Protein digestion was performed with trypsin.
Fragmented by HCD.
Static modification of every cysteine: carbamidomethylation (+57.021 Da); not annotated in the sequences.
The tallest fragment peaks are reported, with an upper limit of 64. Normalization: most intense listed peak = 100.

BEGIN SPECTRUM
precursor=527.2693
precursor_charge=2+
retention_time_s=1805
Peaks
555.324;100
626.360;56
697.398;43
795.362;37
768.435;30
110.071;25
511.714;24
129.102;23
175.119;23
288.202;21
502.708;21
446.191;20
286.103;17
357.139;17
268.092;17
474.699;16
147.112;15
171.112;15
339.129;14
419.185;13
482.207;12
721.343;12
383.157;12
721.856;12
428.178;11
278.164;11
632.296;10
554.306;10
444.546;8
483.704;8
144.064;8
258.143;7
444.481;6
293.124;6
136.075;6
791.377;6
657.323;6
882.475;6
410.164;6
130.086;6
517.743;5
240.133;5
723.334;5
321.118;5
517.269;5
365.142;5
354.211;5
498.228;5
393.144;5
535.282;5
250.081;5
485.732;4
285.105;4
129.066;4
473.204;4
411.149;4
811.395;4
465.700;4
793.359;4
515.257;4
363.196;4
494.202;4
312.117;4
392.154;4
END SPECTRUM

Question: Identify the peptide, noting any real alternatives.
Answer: [Acetyl]-ENAAAPSPVR
Match confidence: 0.99

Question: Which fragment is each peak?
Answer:
y5 555.324
y6 626.360
y7 697.398
y8 768.435
y1 175.119
b2 286.103
b3 357.139
b2-H2O 268.092
b3-H2O 339.129
b4 428.178
y5^2 278.164
a1 144.064
y9 882.475
b4-H2O 410.164
internal AAP 240.133
y3-NH3 354.211
b4-NH3 411.149

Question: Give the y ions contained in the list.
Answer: y1, y5, y6, y7, y8 and y9.

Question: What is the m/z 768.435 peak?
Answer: That peak, m/z 768.435, is y8: the last 8 residues (AAAPSPVR), charge 1+.

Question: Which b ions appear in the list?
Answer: b2, b3 and b4.